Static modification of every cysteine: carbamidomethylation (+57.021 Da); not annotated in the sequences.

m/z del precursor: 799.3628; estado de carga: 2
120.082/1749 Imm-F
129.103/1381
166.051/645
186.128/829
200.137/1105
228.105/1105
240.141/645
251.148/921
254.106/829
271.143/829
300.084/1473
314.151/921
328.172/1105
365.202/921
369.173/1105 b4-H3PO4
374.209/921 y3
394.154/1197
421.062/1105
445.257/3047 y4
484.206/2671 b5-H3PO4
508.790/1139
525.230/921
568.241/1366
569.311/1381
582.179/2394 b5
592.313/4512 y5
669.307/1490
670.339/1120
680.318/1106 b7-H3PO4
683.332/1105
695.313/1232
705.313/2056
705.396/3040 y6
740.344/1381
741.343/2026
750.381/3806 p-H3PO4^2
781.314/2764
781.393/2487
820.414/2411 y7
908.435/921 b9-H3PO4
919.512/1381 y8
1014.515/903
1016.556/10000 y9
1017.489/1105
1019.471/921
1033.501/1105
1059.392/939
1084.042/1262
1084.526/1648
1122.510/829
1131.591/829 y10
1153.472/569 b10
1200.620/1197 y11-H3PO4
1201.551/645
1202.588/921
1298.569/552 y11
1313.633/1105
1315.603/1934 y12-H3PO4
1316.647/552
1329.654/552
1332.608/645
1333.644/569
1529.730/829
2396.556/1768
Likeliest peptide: IADS[Phospho]DPVDLFAQAR
Posterior probability: 99%
Precursor mass error: -4.7 ppm | Intensity explained: 46% | Bonds covered: 9 of 13 | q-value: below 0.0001 | Order taken from the database: I1-D3, Q12-R14

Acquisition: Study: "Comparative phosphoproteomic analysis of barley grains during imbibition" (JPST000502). Sample details: organism: Hordeum vulgare; strain: Golden Promise; material: embryo; extract: phosphopeptide enrichment (HAMMOC, titania). The digestion used trypsin. Analysis was carried out on TripleTOF 5600.